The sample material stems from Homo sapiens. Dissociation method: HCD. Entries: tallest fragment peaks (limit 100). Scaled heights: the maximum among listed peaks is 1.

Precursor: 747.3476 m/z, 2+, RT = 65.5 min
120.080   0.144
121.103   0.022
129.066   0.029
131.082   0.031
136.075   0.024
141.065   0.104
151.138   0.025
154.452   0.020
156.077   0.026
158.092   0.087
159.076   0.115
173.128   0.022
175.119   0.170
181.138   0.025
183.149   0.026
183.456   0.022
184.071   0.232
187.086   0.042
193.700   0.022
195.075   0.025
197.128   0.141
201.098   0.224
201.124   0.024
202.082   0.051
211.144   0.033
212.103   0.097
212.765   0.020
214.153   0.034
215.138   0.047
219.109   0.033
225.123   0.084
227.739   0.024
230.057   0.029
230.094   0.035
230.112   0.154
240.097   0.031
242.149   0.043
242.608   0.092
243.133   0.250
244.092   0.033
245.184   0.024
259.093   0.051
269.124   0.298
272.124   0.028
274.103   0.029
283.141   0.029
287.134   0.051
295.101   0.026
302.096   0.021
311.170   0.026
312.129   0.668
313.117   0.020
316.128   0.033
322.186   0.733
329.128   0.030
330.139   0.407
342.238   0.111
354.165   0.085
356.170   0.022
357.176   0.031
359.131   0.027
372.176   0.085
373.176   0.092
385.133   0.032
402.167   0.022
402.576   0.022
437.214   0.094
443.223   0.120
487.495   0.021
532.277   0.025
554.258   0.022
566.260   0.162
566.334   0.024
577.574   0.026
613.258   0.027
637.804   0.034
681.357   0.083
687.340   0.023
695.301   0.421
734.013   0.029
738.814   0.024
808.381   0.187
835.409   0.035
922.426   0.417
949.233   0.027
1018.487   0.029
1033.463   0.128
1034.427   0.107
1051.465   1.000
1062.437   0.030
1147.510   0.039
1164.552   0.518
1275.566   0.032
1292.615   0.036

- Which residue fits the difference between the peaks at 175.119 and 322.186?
  The two peaks differ by 147.067; this matches phenylalanine (F), residue mass 147.068.

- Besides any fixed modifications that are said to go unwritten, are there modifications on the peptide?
  Modified: yes (carbamylation on the N-terminus).

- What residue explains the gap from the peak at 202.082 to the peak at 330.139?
  Taking the difference yields 128.057, in agreement with glutamine (Q), residue mass 128.059.

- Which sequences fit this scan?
  1. [Carbamyl]-GTQIENIEEDFR (99%)

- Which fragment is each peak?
  y1+: 175.119
y2+: 322.186
y3+: 437.214
y4+: 566.260
y5+: 695.301
y6+: 808.381
y7+: 922.426
y8+: 1051.465
y9+: 1164.552
y10+: 1292.615
b2+: 202.082
b3+: 330.139
b4+: 443.223
y1-NH3+: 158.092
y8-H2O+: 1033.463
y10-H2O++: 637.804
b2-H2O+: 184.071
b3-H2O+: 312.129
b3-NH3+: 313.117
b5-H2O+: 554.258
internal-TQ-H2O: 212.103
internal-QI-CO: 214.153
internal-IE-CO: 215.138
internal-IE-H2O: 225.123
internal-TQ: 230.112
internal-QI: 242.149
internal-IE: 243.133
internal-EN: 244.092
internal-EE: 259.093
internal-IEE-H2O: 354.165
internal-IEN: 357.176
internal-IEE: 372.176
immonium F: 120.080

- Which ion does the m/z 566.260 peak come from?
  The peak at m/z 566.260 is the ion y4+, which here means the last 4 residues (EDFR), charge 1+.